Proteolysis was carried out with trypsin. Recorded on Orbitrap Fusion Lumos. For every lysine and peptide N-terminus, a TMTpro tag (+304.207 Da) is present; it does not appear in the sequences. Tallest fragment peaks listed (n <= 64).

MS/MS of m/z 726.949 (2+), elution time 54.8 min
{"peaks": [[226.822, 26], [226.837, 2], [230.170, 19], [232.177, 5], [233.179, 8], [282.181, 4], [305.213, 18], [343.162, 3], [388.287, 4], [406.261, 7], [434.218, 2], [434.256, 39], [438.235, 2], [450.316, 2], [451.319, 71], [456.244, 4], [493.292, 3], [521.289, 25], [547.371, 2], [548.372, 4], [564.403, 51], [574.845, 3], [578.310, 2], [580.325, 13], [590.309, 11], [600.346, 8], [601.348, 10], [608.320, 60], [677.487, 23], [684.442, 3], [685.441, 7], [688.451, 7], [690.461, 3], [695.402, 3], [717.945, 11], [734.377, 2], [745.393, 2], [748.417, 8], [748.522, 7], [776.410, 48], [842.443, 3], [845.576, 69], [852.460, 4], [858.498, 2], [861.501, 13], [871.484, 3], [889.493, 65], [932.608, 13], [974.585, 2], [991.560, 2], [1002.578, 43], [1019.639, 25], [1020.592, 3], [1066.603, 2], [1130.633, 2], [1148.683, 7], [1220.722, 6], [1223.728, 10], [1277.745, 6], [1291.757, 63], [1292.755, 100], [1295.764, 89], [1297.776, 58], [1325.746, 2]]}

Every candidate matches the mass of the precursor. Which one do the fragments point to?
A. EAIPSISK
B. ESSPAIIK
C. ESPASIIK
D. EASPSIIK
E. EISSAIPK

ESSPAIIK (B). Totals of matched b and y ions: 4 for A, 13 for B, 10 for C, 8 for D and 5 for E.

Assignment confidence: 99%
Fragment annotation:
- 282.181: internal PAI
- 305.213: intact tag
- 343.162: internal SSPA
- 406.261: a1
- 434.256: b1
- 451.319: y1
- 493.292: a2
- 521.289: b2
- 547.371: y2-17
- 564.403: y2
- 580.325: a3
- 590.309: b3-18
- 608.320: b3
- 677.487: y3
- 717.945: p-18(2+)
- 748.417: a5
- 748.522: y4
- 776.410: b5
- 845.576: y5
- 861.501: a6
- 871.484: b6-18
- 889.493: b6
- 932.608: y6
- 974.585: a7
- 1002.578: b7
- 1019.639: y7